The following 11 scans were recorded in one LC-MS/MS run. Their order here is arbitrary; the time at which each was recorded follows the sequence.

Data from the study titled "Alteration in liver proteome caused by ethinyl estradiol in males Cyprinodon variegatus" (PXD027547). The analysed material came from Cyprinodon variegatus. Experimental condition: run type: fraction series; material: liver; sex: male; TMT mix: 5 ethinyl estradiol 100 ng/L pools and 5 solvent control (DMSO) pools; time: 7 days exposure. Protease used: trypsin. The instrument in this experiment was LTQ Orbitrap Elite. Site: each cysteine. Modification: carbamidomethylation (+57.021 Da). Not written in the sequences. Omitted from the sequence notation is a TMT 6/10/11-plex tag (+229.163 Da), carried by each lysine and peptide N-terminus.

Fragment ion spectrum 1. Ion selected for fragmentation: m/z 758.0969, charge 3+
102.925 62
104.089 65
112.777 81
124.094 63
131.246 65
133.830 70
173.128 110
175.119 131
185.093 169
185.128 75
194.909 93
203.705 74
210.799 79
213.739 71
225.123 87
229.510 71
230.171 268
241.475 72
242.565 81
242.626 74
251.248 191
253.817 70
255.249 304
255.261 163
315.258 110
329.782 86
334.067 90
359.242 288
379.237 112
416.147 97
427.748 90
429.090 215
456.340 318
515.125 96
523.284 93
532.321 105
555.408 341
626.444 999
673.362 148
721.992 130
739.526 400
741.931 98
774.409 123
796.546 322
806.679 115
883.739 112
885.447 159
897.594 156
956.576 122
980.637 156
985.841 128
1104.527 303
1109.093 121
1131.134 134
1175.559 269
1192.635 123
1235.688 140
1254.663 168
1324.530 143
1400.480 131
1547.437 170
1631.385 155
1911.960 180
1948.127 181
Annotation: 175.119 y1 +R; 359.242 y3 +LA; 673.362 y6 +AQD; 774.409 y7 +T; 1104.527 y10 +SDQ; 1175.559 y11 +A; 456.340 b2 +LL; 555.408 b3 +V; 626.444 b4 +A; 739.526 b5 +L; 796.546 b6 +G; 897.594 b7 +T; 885.447 y8-17; 980.637 b8-18; 315.258 a1; 185.128 int(AL); 230.171 cleaved tag
Possible sequences: {"LLVALGTTVASDQTAQDLAR": "99%"}
Recorded at 159.0 min

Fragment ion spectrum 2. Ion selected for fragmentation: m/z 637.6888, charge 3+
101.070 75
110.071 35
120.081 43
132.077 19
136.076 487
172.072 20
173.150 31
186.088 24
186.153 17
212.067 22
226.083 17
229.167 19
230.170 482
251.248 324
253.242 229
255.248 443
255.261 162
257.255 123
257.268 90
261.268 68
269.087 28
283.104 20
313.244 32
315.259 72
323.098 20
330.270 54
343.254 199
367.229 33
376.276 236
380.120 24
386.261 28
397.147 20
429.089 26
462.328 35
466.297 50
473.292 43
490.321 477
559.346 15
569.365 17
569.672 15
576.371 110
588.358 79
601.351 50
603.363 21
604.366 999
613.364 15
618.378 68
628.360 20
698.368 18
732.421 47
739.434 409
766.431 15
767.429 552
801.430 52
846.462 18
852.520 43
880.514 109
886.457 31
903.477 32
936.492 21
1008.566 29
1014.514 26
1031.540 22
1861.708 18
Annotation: 376.276 y1 +K; 618.378 y3 +QN; 732.421 y4 +N; 846.462 y5 +N; 903.477 y6 +G; 1031.540 y7 +Q; 343.254 b1 +L; 490.321 b2 +F; 604.366 b3 +N; 767.429 b4 +Y; 880.514 b5 +I; 1008.566 b6 +Q; 473.292 y2-17; 601.351 y3-17; 886.457 y6-17; 1014.514 y7-17; 315.259 a1; 462.328 a2; 576.371 a3; 739.434 a4; 852.520 a5; 172.072 int(GN); 186.088 int(QG); 101.070 imm(Q); 120.081 imm(F); 136.076 imm(Y); 230.170 cleaved tag
Possible sequences: {"LFNYIQGNNQNK": "99%"}
Recorded at 120.7 min

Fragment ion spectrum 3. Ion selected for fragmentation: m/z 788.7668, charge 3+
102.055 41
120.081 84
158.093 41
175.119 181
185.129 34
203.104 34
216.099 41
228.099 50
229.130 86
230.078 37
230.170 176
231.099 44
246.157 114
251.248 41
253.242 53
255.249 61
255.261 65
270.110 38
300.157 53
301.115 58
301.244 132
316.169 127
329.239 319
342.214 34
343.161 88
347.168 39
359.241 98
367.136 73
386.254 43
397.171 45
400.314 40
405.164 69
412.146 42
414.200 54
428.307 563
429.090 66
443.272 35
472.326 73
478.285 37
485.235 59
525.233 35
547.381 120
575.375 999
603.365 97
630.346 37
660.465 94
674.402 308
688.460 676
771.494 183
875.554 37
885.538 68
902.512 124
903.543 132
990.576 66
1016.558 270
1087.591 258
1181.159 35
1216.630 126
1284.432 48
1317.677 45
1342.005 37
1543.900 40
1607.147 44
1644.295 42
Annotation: 175.119 y1 +R; 246.157 y2 +A; 359.241 y3 +I; 472.326 y4 +L; 603.365 y5 +M; 674.402 y6 +A; 902.512 y8 +DL; 1016.558 y9 +N; 1087.591 y10 +A; 1216.630 y11 +E; 1317.677 y12 +T; 329.239 b1 +V; 428.307 b2 +V; 575.375 b3 +F; 688.460 b4 +L; 903.543 b6 +TN; 990.576 b7 +S; 158.093 y1-17; 229.130 y2-17; 342.214 y3-17; 771.494 b5-18; 885.538 b6-18; 301.244 a1; 400.314 a2; 547.381 a3; 660.465 a4; 875.554 a6; 185.129 int(LA); 203.104 int(TE-28); 216.099 int(TN); 230.078 int(ND); 231.099 int(TE); 300.157 int(DLA); 301.115 int(AND); 316.169 int(LAM); 343.161 int(NDL); 414.200 int(ANDL); 102.055 imm(E); 120.081 imm(F); 230.170 cleaved tag
Possible sequences: {"VVFLTNSGTEANDLAMLIAR": "99%"}
Recorded at 184.4 min

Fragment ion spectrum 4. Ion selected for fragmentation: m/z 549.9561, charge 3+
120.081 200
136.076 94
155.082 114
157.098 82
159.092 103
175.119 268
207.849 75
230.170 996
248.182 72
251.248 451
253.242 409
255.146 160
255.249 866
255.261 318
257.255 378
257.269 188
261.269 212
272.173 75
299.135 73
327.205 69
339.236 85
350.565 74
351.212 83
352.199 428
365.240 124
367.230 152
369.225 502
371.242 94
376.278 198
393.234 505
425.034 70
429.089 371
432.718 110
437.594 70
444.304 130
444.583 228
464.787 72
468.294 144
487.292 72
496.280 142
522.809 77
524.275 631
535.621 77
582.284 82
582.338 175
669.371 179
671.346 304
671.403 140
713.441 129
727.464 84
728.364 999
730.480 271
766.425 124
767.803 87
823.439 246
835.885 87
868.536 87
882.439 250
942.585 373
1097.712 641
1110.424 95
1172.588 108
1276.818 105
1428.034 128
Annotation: 175.119 y1 +R; 272.173 y2 +P; 369.225 y3 +P; 468.294 y4 +V; 582.338 y5 +N; 669.371 y6 +S; 766.425 y7 +P; 823.439 y8 +G; 393.234 b1 +Y; 524.275 b2 +M; 671.346 b3 +F; 728.364 b4 +G; 882.439 b6 +PG; 255.146 y2-17; 351.212 y3-18; 352.199 y3-17; 365.240 a1; 496.280 a2; 299.135 int(PSN); 120.081 imm(F); 136.076 imm(Y); 230.170 cleaved tag
Possible sequences: {"YMFGPGPSNVPPR": "99%"}
Recorded at 108.2 min

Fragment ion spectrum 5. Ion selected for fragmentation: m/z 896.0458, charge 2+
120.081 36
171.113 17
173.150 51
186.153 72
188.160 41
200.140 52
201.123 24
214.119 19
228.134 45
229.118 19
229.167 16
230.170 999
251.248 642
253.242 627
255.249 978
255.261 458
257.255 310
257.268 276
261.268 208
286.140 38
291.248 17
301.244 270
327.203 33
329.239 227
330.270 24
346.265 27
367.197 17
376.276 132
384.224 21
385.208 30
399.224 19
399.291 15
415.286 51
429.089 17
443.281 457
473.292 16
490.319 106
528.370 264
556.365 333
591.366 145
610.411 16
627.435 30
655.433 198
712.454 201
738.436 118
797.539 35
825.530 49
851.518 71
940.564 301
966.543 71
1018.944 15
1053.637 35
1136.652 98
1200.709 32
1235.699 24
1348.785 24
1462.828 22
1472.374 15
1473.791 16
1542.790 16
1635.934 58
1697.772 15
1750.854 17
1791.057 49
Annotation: 376.276 y1 +K; 490.319 y2 +N; 591.366 y3 +T; 738.436 y4 +F; 851.518 y5 +I; 966.543 y6 +D; 1136.652 y8 +GI; 329.239 b1 +V; 443.281 b2 +N; 556.365 b3 +L; 655.433 b4 +V; 712.454 b5 +G; 825.530 b6 +I; 940.564 b7 +D; 1200.709 b9 +IF; 473.292 y2-17; 301.244 a1; 415.286 a2; 528.370 a3; 627.435 a4; 797.539 a6; 286.140 int(GID); 327.203 int(NLV); 384.224 int(NLVG); 385.208 int(VGID); 399.224 int(GIDI); 120.081 imm(F); 230.170 cleaved tag
Possible sequences: {"VNLVGIDIFTNK": "99%"}
Recorded at 165.5 min

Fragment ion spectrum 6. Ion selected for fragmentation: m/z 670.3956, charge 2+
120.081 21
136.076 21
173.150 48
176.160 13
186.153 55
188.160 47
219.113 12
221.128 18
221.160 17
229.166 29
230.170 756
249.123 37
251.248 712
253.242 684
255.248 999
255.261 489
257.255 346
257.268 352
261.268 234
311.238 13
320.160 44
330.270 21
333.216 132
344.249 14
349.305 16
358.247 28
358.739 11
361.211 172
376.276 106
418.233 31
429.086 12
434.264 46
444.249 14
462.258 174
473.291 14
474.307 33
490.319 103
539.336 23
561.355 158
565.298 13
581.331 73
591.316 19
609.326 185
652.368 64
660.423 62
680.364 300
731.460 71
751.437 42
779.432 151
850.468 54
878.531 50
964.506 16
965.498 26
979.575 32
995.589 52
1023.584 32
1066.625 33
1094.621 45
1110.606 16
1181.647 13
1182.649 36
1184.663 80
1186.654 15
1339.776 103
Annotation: 376.276 y1 +K; 490.319 y2 +N; 561.355 y3 +A; 660.423 y4 +V; 731.460 y5 +A; 878.531 y6 +F; 979.575 y7 +T; 361.211 b1 +M; 462.258 b2 +T; 609.326 b3 +F; 680.364 b4 +A; 779.432 b5 +V; 850.468 b6 +A; 964.506 b7 +N; 473.291 y2-17; 444.249 b2-18; 591.316 b3-18; 333.216 a1; 434.264 a2; 581.331 a3; 652.368 a4; 751.437 a5; 1339.776 precursor; 320.160 int(TFA); 120.081 imm(F); 230.170 cleaved tag
Possible sequences: {"MTFAVANK": "99%"}
Recorded at 104.4 min

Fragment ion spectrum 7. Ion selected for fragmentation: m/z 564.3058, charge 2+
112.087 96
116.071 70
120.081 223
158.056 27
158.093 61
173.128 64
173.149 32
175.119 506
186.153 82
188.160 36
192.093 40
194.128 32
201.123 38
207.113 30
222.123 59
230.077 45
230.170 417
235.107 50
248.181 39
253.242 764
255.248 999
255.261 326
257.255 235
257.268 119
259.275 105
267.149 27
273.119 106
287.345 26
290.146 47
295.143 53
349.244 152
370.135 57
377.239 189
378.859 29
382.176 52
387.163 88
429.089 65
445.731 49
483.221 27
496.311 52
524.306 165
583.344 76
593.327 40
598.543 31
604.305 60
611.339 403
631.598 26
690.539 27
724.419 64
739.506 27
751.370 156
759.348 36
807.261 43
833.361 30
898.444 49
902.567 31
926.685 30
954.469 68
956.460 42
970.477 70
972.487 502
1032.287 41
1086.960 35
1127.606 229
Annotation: 175.119 y1 +R; 290.146 y2 +D; 604.305 y5 +SLN; 751.370 y6 +F; 377.239 b1 +F; 524.306 b2 +F; 611.339 b3 +S; 724.419 b4 +L; 158.093 y1-17; 273.119 y2-17; 387.163 y3-17; 593.327 b3-18; 349.244 a1; 496.311 a2; 583.344 a3; 1127.606 precursor; 112.087 imm(R-17); 120.081 imm(F); 230.170 cleaved tag
Possible sequences: {"FFSLNDR": "99%"}
Recorded at 116.2 min

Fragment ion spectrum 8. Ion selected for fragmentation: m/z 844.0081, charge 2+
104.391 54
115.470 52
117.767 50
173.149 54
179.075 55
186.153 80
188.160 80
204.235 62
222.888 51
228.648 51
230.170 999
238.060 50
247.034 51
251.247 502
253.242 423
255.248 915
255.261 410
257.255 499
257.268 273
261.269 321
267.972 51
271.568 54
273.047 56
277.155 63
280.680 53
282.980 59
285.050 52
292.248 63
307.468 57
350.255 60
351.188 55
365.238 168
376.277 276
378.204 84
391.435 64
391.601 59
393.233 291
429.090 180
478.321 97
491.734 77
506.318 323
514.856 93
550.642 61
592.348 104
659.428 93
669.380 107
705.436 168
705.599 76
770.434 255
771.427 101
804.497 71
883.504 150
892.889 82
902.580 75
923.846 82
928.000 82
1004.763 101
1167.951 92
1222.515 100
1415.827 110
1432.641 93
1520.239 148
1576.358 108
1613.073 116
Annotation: 376.277 y1 +K; 592.348 y3 +TD; 705.436 y4 +I; 804.497 y5 +V; 393.233 b1 +Y; 506.318 b2 +L; 669.380 b3 +Y; 770.434 b4 +T; 883.504 b5 +L; 365.238 a1; 478.321 a2; 378.204 int(LYT); 230.170 cleaved tag
Possible sequences: {"YLYTLVITDK": "99%"}
Recorded at 153.7 min

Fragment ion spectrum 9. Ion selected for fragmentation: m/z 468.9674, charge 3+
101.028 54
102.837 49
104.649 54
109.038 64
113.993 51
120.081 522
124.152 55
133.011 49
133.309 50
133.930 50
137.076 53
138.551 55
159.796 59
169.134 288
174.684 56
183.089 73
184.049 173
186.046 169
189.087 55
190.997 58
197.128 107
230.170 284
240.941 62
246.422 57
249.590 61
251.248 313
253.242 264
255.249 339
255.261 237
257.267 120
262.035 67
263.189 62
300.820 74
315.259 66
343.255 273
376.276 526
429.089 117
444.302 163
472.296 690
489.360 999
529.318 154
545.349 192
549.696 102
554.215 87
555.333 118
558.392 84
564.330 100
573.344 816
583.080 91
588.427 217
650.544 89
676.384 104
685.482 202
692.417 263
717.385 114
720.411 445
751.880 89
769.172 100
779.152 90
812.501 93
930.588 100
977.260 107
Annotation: 376.276 y1 +K; 489.360 y2 +L; 588.427 y3 +V; 685.482 y4 +P; 343.255 b1 +I; 472.296 b2 +E; 573.344 b3 +T; 720.411 b4 +F; 555.333 b3-18; 315.259 a1; 444.302 a2; 545.349 a3; 692.417 a4; 169.134 int(PV-28); 197.128 int(PV); 120.081 imm(F); 230.170 cleaved tag
Possible sequences: {"IETFPVLK": "99%"}
Recorded at 134.2 min

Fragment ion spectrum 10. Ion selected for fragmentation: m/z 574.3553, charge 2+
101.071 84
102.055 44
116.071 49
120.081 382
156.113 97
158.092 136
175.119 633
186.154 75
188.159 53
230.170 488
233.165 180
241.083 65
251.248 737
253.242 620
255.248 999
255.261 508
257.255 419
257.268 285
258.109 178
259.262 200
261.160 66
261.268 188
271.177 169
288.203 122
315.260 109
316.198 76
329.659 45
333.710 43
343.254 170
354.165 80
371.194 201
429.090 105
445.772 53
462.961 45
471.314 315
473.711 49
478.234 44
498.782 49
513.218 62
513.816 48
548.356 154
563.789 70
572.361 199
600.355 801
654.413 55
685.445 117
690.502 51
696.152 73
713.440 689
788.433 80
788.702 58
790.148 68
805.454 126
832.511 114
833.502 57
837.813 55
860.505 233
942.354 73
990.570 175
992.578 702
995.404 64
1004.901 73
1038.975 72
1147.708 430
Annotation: 175.119 y1 +R; 288.203 y2 +I; 548.356 y4 +LF; 805.454 y6 +QE; 343.254 b1 +L; 471.314 b2 +Q; 600.355 b3 +E; 713.440 b4 +L; 860.505 b5 +F; 158.092 y1-17; 271.177 y2-17; 788.433 y6-17; 315.260 a1; 572.361 a3; 685.445 a4; 832.511 a5; 1147.708 precursor; 371.194 int(QEL); 101.071 imm(Q); 102.055 imm(E); 120.081 imm(F); 230.170 cleaved tag
Possible sequences: {"LQELFIR": "98%"}
Recorded at 133.9 min

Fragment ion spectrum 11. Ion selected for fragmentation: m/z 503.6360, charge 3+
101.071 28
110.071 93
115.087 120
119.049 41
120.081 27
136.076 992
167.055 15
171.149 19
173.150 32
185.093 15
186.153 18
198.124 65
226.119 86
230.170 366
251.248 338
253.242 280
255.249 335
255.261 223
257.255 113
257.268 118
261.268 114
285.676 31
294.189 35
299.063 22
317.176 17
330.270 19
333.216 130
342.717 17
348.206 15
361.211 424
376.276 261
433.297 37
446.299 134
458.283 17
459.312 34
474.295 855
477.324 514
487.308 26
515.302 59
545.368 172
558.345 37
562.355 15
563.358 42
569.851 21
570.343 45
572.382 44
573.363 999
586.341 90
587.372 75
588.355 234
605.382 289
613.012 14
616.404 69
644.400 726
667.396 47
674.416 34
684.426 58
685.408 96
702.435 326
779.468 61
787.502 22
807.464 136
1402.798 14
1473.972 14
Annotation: 376.276 y1 +K; 477.324 y2 +T; 605.382 y3 +Q; 702.435 y4 +P; 361.211 b1 +M; 474.295 b2 +L; 573.363 b3 +V; 644.400 b4 +A; 807.464 b5 +Y; 459.312 y2-18; 587.372 y3-18; 588.355 y3-17; 294.189 y3-18^2; 684.426 y4-18; 685.408 y4-17; 342.717 y4-18^2; 333.216 a1; 446.299 a2; 545.368 a3; 616.404 a4; 779.468 a5; 198.124 int(PQ-28); 226.119 int(PQ); 101.071 imm(Q); 136.076 imm(Y); 230.170 cleaved tag
Possible sequences: {"MLVAYPQTK": "99%"}
Further peaks fit a co-eluting peptide: DIGAHLAILTTR [z=3] - 458.283 b2; 515.302 b3; 586.341 b4; 674.416 y6; 787.502 y7
Recorded at 109.1 min